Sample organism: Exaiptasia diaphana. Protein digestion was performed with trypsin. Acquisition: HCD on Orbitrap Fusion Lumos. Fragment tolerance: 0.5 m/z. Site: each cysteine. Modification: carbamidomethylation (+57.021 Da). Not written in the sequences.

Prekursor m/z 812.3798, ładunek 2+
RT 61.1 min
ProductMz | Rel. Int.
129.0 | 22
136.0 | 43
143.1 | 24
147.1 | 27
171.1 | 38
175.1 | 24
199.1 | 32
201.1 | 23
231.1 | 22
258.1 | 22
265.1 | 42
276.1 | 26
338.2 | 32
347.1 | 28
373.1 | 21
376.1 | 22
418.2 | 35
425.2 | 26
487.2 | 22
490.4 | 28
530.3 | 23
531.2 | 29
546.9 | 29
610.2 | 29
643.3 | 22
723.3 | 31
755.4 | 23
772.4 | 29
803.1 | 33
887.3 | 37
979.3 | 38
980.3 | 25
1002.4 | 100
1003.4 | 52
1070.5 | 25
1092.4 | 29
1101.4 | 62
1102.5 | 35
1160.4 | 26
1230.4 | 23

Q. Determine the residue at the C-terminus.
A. Arginine [R].

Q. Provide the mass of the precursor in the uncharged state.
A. Computed: 1622.745 Da. Method: (m/z − 1.00728) × 2.

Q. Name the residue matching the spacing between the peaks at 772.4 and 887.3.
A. That is a gap of 114.9, so it matches aspartate (D) (residue mass 115.0).

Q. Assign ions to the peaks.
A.
- Imm-Y, 136.0
- y1, 175.1
- a2, 265.1
- b3-H2O, 376.1
- y4, 530.3
- y5, 643.3
- y6-NH3, 755.4
- y6, 772.4
- prec-H2O 2+, 803.1
- y7, 887.3
- y8, 1002.4
- y8 isotope, 1003.4
- y9, 1101.4
- y9 isotope, 1102.5
- y10, 1230.4

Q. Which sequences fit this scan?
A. EYTEVDDELQNIR (confidence 99%)

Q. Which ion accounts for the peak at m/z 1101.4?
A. The identity of the m/z 1101.4 peak is y9: the last 9 residues (VDDELQNIR), charge 1+.

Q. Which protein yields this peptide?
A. Uncharacterized protein (A0A913XP83), residues 760 to 772.

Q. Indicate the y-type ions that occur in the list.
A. y1, y4, y5, y6, y7, y8, y9 and y10.

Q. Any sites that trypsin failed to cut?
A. Missed cleavages: none.